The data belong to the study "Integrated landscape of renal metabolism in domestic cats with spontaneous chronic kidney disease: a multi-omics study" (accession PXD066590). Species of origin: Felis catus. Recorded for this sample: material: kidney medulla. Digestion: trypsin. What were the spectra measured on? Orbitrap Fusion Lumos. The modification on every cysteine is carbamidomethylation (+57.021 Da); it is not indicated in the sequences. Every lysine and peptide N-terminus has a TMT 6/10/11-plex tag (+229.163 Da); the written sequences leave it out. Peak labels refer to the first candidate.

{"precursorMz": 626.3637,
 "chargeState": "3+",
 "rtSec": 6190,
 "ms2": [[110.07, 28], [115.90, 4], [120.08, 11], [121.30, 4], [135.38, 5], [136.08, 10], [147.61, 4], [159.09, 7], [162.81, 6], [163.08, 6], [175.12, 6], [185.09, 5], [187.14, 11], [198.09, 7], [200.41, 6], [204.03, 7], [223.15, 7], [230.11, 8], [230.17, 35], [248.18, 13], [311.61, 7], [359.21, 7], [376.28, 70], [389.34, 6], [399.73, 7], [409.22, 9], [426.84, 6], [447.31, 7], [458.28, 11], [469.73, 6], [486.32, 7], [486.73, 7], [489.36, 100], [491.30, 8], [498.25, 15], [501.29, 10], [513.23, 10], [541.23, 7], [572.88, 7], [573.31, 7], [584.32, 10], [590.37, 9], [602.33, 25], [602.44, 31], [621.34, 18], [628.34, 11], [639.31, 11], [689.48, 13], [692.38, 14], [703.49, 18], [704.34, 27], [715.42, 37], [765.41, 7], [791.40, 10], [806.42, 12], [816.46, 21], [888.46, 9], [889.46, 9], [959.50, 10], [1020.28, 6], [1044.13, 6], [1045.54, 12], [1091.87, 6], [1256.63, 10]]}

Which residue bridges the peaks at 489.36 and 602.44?
Subtraction gives 113.08, which matches the residue mass of leucine or isoleucine (L/I) (113.08).

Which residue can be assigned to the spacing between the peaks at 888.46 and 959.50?
It works out to 71.04, which fits alanine (A) (residue mass 71.04).

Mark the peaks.
489.36 is y2, 376.28 is y1, 230.17 is tag ion, 602.44 is y3, 704.34 is b6, 689.48 is y4, 959.50 is b9, 889.46 is b8 13C, 888.46 is b8

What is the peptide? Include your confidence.
GGSGDTLAATQSLLK (high, 95%)
Probably mixed in: GDVTITNDGATILK [z=3] - 501.29 is b3, 602.33 is b4, 703.49 is y4, 715.42 is b5, 816.46 is b6, 1045.54 is b8